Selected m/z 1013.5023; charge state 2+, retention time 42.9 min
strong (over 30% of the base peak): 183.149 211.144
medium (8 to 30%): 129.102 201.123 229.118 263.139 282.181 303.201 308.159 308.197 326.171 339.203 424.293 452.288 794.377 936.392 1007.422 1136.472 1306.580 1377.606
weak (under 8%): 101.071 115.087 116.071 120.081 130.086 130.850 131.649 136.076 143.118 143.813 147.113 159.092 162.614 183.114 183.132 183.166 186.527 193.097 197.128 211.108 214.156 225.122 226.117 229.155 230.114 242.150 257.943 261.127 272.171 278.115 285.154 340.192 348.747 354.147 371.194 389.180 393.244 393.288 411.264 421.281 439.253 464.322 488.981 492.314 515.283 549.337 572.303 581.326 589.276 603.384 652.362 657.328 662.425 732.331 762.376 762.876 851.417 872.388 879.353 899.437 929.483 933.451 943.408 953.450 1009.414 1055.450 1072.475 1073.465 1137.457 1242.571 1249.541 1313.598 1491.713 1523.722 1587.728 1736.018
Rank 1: EVPLPIAGIEAGM[+15.9949]C[+57.0215]GPDGVK
Probability correct: 0.99
Other possibilities: none close
Elemental formula: C87H144N22O29S2
Calculated monoisotopic mass: 2024.9911 Da
Bond coverage: 15 of 19
Protein match: Hemopexin (hpxb, A0A1S3MVQ2)
Location: 384-403
Organism: Salmo salar
Measured neutral mass: 2024.990 Da
Order taken from the database: E1-V2, P5-I6, P16-D17, G18-V19
Fragment assignments: y1-H2O = 129.102; y1-NH3 = 130.086; y1 = 147.113; a2 = 201.123; b2-H2O = 211.108; b2 = 229.118; y2-NH3 = 229.155; IAG internal = 242.150; PIA internal = 282.181; y3 = 303.201; b3-H2O = 308.159; PLP internal = 308.197; b3 = 326.171; PIAG internal = 339.203; AGIE internal = 371.194; PLPI internal = 421.281; b4 = 439.253; PIAGI internal = 452.288; PLPIA internal = 492.314; y5 = 515.283; PLPIAG internal = 549.337; y6 = 572.303; PIAGIE internal = 581.326; y7 = 732.331; y16-CH4SO++ = 762.376; y16-CH4SO++ isotope = 762.876; y16++ = 794.377; y9-CH4SO = 872.388; y8 = 879.353; y18++ = 899.437; y9 = 936.392; y10 = 1007.422; y11-CH4SO = 1072.475; y11 = 1136.472; y13-CH4SO = 1242.571; y12 = 1249.541; y13 = 1306.580; y14 = 1377.606; y16 = 1587.728

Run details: The sample is from Salmo salar. The sample: material: blood serum. Protease: trypsin. MS/MS on Q Exactive, fragmentation by HCD.